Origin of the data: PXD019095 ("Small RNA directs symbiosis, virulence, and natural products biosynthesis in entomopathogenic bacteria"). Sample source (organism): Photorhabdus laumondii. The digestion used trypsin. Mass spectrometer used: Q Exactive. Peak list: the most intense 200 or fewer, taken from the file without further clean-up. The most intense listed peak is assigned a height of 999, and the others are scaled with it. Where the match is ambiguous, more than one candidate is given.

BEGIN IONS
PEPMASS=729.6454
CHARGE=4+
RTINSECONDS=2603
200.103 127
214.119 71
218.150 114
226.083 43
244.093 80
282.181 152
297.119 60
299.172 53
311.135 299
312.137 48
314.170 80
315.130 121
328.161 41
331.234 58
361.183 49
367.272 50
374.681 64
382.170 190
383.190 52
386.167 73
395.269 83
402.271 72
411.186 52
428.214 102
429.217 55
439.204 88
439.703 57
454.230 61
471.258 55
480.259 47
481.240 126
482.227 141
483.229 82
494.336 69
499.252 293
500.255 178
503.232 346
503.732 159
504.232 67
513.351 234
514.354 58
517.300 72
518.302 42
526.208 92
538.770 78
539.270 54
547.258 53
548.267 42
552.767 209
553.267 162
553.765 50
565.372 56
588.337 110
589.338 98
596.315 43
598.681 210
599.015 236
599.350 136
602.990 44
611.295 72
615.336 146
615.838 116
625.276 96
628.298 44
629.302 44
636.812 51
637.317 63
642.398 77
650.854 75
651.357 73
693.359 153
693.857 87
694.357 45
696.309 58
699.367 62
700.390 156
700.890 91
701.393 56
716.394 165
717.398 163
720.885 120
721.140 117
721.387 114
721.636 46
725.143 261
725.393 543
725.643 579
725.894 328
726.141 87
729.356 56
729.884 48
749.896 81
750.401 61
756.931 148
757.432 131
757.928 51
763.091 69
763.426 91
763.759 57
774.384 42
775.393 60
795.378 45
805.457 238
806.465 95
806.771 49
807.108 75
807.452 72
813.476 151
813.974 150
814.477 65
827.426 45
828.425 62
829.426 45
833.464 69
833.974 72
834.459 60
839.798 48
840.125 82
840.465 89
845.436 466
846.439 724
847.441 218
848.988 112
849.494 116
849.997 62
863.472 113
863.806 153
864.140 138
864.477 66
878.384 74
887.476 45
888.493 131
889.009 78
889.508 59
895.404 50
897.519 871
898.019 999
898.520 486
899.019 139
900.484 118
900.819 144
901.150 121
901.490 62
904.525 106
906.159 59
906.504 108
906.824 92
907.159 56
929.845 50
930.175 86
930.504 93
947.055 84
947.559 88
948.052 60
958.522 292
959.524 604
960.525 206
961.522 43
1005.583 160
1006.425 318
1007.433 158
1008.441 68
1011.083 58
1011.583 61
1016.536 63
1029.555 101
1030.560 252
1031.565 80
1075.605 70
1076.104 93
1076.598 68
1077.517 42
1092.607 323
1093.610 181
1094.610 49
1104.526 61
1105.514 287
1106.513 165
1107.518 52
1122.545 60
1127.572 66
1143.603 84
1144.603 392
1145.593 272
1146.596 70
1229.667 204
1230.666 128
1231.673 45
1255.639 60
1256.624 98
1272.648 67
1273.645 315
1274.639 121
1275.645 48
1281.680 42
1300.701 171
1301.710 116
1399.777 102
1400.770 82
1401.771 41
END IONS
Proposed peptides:
1. QAQAVMHEQVPALIVAHSTVYEPIRK (99%)
Mods: none | Monoisotopic mass: 2914.5487 Da | Precursor mass error: +1.3 ppm | Matched intensity: 60% | Bonds covered: 22 of 25 | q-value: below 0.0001 | From protein: ABC transporter substrate-binding protein (GPY51_08030, A0A6L9JHH2) | Location: 489-514
Interpreted peaks: 898.019 -> y16^2 isotope; 897.519 -> y16^2; 725.643 -> p-NH3^4 isotope; 725.393 -> p-NH3^4; 898.520 -> y16^2 2nd isotope; 503.232 -> b9-H2O^2; 725.894 -> p-NH3^4 2nd isotope; 1092.607 -> y9; 311.135 -> b3-NH3; 1105.514 -> b10-NH3; 725.143 -> p-H2O^4; 805.457 -> y6; 599.015 -> y16^3 isotope; 513.351 -> y4; 598.681 -> y16^3; 552.767 -> b10-H2O^2; 1229.667 -> y10; 382.170 -> b4-NH3; 1093.610 -> y9 isotope; 1300.701 -> y11; 1106.513 -> b10-NH3 isotope; 553.267 -> b10-H2O^2 isotope; 1005.583 -> y8; 503.732 -> b9-H2O^2 isotope; 700.390 -> y12^2; 863.806 -> y23^3 isotope; 693.359 -> b13-H2O^2; 282.181 -> int. PAL; 813.476 -> y14^2; 813.974 -> y14^2 isotope; 756.931 -> y13^2; 615.336 -> y10^2; 899.019 -> y16^2 3rd isotope; 864.140 -> y23^3 2nd isotope; 599.350 -> y16^3 2nd isotope; 757.432 -> y13^2 isotope; 1230.666 -> y10 isotope; 200.103 -> b2; 481.240 -> b5-NH3; 1301.710 -> y11 isotope; 849.494 -> y15^2 isotope; 615.838 -> y10^2 isotope; 863.472 -> y23^3; 848.988 -> y15^2; 906.504 -> y24^3 isotope; 904.525 -> y7; 1399.777 -> y12; 806.465 -> y6 isotope; 1076.104 -> y19^2 isotope; 930.504 -> y25^3 2nd isotope; 526.208 -> int. MHEQ; 906.824 -> y24^3 2nd isotope; 763.426 -> y20^3 isotope; 700.890 -> y12^2 isotope; 840.465 -> y22^3 2nd isotope; 439.204 -> b8-H2O^2; 947.559 -> y17^2 isotope; 693.857 -> b13-H2O^2 isotope; 726.141 -> p-NH3^4 3rd isotope; 930.175 -> y25^3 isotope; 947.055 -> y17^2; 395.269 -> int. PALI; 840.125 -> y22^3 isotope; 1400.770 -> y12 isotope; 749.896 -> b14-H2O^2; 889.009 -> y16-NH3^2; 642.398 -> y5; 807.108 -> y21^3 isotope; 650.854 -> y11^2; 878.384 -> b8-NH3; 651.357 -> y11^2 isotope; 611.295 -> b6-H2O; 807.452 -> y21^3 2nd isotope; 1075.605 -> y19^2; 494.336 -> int. PALIV; 763.091 -> y20^3; 1076.598 -> y19^2 2nd isotope; 504.232 -> b9-H2O^2 2nd isotope; 864.477 -> y23^3 3rd isotope; 814.477 -> y14^2 2nd isotope; 374.681 -> b7-H2O^2; 637.317 -> b12-H2O^2 isotope; 849.997 -> y15^2 2nd isotope; 750.401 -> b14-H2O^2 isotope; 1104.526 -> b10-H2O; 1011.583 -> y18^2 isotope; 454.230 -> int. EQVP; 1122.545 -> b10; 948.052 -> y17^2 2nd isotope; 906.159 -> y24^3; 889.508 -> y16-NH3^2 isotope; 1011.083 -> y18^2; 514.354 -> y4 isotope; 763.759 -> y20^3 2nd isotope; 439.703 -> b8-H2O^2 isotope; 701.393 -> y12^2 2nd isotope; 565.372 -> int. PALIVA; 907.159 -> y24^3 3rd isotope; 299.172 -> int. QAV; 1107.518 -> b10-NH3 2nd isotope; 757.928 -> y13^2 2nd isotope; 636.812 -> b12-H2O^2; 553.765 -> b10-H2O^2 2nd isotope; 929.845 -> y25^3; 895.404 -> b8; 806.771 -> y21^3; 1094.610 -> y9 2nd isotope; 312.137 -> b3-NH3 isotope; 839.798 -> y22^3; 480.259 -> b5-H2O; 694.357 -> b13-H2O^2 2nd isotope; 1231.673 -> y10 2nd isotope; 328.161 -> b3; 1401.771 -> y12 2nd isotope